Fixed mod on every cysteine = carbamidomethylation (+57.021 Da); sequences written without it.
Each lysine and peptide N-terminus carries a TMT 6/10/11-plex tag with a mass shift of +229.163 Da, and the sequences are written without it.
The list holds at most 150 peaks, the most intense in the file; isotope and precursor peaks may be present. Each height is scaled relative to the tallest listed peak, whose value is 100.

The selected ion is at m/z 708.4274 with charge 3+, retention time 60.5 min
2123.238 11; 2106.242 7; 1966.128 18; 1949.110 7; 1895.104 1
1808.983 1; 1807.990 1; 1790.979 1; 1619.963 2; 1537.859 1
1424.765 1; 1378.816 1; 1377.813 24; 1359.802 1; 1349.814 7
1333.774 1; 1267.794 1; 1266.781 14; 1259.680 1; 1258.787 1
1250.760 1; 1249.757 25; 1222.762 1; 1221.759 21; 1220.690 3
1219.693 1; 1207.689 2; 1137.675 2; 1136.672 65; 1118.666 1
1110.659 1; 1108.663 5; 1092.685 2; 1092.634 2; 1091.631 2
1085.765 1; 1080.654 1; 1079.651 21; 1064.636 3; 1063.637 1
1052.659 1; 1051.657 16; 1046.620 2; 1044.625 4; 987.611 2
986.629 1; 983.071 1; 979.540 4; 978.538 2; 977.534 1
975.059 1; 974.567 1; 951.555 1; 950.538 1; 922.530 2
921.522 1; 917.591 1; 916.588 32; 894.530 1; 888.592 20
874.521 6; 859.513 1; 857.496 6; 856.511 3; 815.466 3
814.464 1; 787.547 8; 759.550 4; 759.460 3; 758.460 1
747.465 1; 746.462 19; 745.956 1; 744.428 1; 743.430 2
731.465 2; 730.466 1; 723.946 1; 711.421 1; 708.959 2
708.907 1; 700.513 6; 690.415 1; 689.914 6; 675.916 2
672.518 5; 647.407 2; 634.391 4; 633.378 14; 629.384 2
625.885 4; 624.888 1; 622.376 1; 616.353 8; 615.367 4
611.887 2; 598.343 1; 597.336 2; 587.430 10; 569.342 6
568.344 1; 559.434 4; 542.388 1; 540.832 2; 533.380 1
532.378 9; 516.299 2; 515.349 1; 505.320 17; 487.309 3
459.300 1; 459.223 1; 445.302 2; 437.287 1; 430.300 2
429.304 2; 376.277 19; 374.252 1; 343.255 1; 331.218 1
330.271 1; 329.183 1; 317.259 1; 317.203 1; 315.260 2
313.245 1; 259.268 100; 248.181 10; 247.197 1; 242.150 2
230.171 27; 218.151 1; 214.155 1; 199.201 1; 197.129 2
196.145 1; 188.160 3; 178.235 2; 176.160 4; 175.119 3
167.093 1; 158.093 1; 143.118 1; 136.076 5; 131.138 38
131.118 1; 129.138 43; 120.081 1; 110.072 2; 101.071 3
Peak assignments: 376.277 is y(1), 505.320 is y(2), 633.378 is y(3), 746.462 is y(4), 874.521 is y(5), 987.611 is y(6), 1044.625 is y(7), 1207.689 is y(8), 587.430 is b(1), 700.513 is b(2), 787.547 is b(3), 916.588 is b(4), 1079.651 is b(5), 1136.672 is b(6), 1249.757 is b(7), 1377.813 is b(8), 745.956 is b(9)²⁺, 487.309 is y(2)-H2O, 615.367 is y(3)-H2O, 616.353 is y(3)-NH3, 856.511 is y(5)-H2O, 857.496 is y(5)-NH3, 1118.666 is b(6)-H2O, 1359.802 is b(8)-H2O, 559.434 is a(1), 672.518 is a(2), 759.550 is a(3), 888.592 is a(4), 1051.657 is a(5), 1221.759 is a(7), 1349.814 is a(8), 214.155 is int. LQ-CO, 242.150 is int. LQ, 101.071 is Imm-Q, 136.076 is Imm-Y, 230.171 is tag ion, 129.138 is reporter ion, 131.138 is reporter ion, 747.465 is y(4) iso1, 917.591 is b(4) iso1, 1052.659 is a(5) iso1, 1080.654 is b(5) iso1, 1137.675 is b(6) iso1, 1222.762 is a(7) iso1, 1250.760 is b(7) iso1, 1378.816 is b(8) iso1
Hits: {"KLSEYGLQLQEK": "confident"}
Modified residues: only the fixed ones | Molecular formula: C88[13C]12H166N19[15N]3O27 | Precursor error: -0.1 ppm | Backbone bonds with an ion: 11 of 11 | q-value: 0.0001 | Source protein: Small ribosomal subunit protein uS4 (rpsD, P21466) | Protein's organism: Bacillus subtilis | Precursor neutral mass: 2122.260 Da

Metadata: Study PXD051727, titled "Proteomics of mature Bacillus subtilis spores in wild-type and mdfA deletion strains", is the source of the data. Sample origin: Bacillus subtilis PY79. Conditions of this sample: strain: PY79; material: mature spores; extract: high pH reversed-phase peptide fraction; fraction: 6. Proteins were proteolysed with trypsin. Note that the instrument was Orbitrap Fusion.